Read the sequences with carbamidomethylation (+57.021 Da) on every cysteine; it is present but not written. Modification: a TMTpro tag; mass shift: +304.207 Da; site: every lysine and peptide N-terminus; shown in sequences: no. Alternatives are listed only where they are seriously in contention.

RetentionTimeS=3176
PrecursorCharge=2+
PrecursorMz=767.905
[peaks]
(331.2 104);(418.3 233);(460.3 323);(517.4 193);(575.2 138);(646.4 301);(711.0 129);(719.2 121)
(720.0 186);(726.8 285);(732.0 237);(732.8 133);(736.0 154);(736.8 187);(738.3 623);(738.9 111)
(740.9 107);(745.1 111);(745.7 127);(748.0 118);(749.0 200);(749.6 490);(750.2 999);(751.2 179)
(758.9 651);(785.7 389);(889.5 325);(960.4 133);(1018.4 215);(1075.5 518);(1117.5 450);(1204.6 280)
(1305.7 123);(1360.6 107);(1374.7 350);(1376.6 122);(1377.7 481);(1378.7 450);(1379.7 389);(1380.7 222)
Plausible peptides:
  LVEGQEDEVGR: 0.99
Modifications: only the fixed ones | Share of listed intensity explained: 36% | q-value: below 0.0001 | Neutral mass: 1533.795 Da
Assigned peaks: y3 = 331.2 | b1 = 418.3 | y4 = 460.3 | b2 = 517.4 | y5 = 575.2 | b3 = 646.4 | prec-18(2+) = 758.9 | y8 = 889.5 | b6 = 960.4 | y9 = 1018.4 | b7 = 1075.5 | y10 = 1117.5 | b8 = 1204.6 | b10 = 1360.6

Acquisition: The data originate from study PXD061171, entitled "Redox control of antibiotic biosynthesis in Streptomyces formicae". The sample originates from Streptomyces formicae. Digest: trypsin. Recorded with CID fragmentation (instrument: Orbitrap Eclipse). Fragment tolerance: 0.5 m/z.